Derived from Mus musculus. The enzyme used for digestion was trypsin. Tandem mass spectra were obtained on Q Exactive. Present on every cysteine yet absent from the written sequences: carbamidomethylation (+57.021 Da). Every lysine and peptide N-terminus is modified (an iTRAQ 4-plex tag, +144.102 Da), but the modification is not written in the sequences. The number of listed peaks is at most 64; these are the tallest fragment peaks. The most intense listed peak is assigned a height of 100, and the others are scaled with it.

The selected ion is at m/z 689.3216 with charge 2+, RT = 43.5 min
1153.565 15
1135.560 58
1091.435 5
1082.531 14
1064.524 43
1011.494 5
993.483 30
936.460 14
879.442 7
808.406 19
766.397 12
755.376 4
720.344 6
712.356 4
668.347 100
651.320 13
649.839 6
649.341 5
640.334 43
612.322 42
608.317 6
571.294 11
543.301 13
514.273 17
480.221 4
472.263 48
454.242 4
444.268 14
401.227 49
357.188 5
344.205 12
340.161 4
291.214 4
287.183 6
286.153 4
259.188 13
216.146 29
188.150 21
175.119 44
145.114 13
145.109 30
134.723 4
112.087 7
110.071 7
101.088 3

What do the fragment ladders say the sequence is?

Given a precursor m/z of 689.3216 and a charge of 2+, the neutral mass equals 1376.629 Da.

y ladder, read from the C-terminal end, beginning with water plus a proton (19.018):
y1 175.119: +156.101 = R
y ion 514.273: +339.154 = an unresolved gap
y ion 571.294: +57.021 = G
y ion 668.347: +97.053 = P
Difference between MH+ and the last y ion: 709.29 = an unresolved gap

b ladder from the N-terminus, baseline proton = 1.007:
b1 216.146: +215.139 = A with the terminal +144.10
b2 287.183: +71.037 = A
b3 344.205: +57.022 = G
b4 401.227: +57.022 = G
b5 472.263: +71.036 = A
b6 543.301: +71.038 = A

Joining the ladders at b 543.301 and y 668.347: 167.00 = S(+79.97)

That gives AAGGAAS(ph)PG{339.154}R; these steps do not settle the rest.

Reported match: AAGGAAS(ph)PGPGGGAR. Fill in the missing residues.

339.154: PGGGA, 339.154 by calculation
The peptide's calculated mass is 1376.632 Da.

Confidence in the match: confident, 99%
Ions assigned:
112.087 → imm. R-NH3
145.109 → whole tag
175.119 → y1
188.150 → a1
216.146 → b1
259.188 → a2
286.153 → y7^2
287.183 → b2
340.161 → internal PGGGA
344.205 → b3
401.227 → b4
444.268 → a5
472.263 → b5
514.273 → y6
543.301 → b6
571.294 → y7
612.322 → b7-H3PO4
640.334 → precursor-H3PO4^2
651.320 → y8-NH3
668.347 → y8
766.397 → b9-H3PO4
808.406 → y10-H3PO4
879.442 → y11-H3PO4
936.460 → y12-H3PO4
993.483 → y13-H3PO4
1064.524 → y14-H3PO4